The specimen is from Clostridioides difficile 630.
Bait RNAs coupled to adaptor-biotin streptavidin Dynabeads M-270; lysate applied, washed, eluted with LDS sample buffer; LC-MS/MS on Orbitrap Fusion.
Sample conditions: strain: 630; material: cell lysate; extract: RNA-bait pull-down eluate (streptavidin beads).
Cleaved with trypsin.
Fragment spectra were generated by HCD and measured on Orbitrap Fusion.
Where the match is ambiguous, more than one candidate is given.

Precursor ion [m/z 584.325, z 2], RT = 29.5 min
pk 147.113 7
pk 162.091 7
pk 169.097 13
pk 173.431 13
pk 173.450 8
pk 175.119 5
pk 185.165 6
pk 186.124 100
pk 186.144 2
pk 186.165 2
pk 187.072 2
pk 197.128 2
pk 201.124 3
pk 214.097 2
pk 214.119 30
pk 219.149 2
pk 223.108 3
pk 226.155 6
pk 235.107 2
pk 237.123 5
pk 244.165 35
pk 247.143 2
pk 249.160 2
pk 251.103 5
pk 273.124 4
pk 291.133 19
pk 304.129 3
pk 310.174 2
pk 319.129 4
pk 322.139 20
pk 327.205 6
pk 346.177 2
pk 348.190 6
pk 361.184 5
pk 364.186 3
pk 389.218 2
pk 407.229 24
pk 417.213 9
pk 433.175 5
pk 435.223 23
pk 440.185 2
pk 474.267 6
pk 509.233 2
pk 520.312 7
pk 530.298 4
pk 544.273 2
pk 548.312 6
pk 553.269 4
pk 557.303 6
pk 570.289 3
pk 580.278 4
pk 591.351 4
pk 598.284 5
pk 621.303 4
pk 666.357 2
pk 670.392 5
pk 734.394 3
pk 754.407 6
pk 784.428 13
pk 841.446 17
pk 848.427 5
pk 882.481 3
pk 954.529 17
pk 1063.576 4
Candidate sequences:
1. NVISYALYPK | confident, 99%
Formula: C56H86N12O15; Calculated monoisotopic mass: 1166.6336 Da; Bond coverage: 8 of 9; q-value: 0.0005; Source protein: Pyruvate carboxylase (pycA, Q18CA4); Protein positions: 971-980; Precursor neutral mass: 1166.635 Da; Order not shown by the fragments: N1-V2
Fragment matches:
pk 147.113 7 (y1)
pk 162.091 7 (none)
pk 169.097 13 (none)
pk 173.431 13 (none)
pk 173.450 8 (none)
pk 175.119 5 (none)
pk 185.165 6 (none)
pk 186.124 100 (a2)
pk 186.144 2 (none)
pk 186.165 2 (none)
pk 187.072 2 (none)
pk 197.128 2 (none)
pk 201.124 3 (int IS)
pk 214.097 2 (none)
pk 214.119 30 (b2)
pk 219.149 2 (none)
pk 223.108 3 (int SY-CO)
pk 226.155 6 (y2-H2O)
pk 235.107 2 (int YA)
pk 237.123 5 (none)
pk 244.165 35 (y2)
pk 247.143 2 (none)
pk 249.160 2 (none)
pk 251.103 5 (int SY)
pk 273.124 4 (none)
pk 291.133 19 (none)
pk 304.129 3 (int SYA-H2O)
pk 310.174 2 (b3-NH3)
pk 319.129 4 (none)
pk 322.139 20 (int SYA)
pk 327.205 6 (b3)
pk 346.177 2 (int ISY-H2O)
pk 348.190 6 (int YAL)
pk 361.184 5 (none)
pk 364.186 3 (int ISY)
pk 389.218 2 (y3-H2O)
pk 407.229 24 (y3)
pk 417.213 9 (none)
pk 433.175 5 (none)
pk 435.223 23 (int ISYA)
pk 440.185 2 (none)
pk 474.267 6 (none)
pk 509.233 2 (none)
pk 520.312 7 (y4)
pk 530.298 4 (none)
pk 544.273 2 (none)
pk 548.312 6 (none)
pk 553.269 4 (none)
pk 557.303 6 (none)
pk 570.289 3 (none)
pk 580.278 4 (none)
pk 591.351 4 (y5)
pk 598.284 5 (none)
pk 621.303 4 (none)
pk 666.357 2 (none)
pk 670.392 5 (none)
pk 734.394 3 (none)
pk 754.407 6 (y6)
pk 784.428 13 (none)
pk 841.446 17 (y7)
pk 848.427 5 (none)
pk 882.481 3 (none)
pk 954.529 17 (y8)
pk 1063.576 4 (none)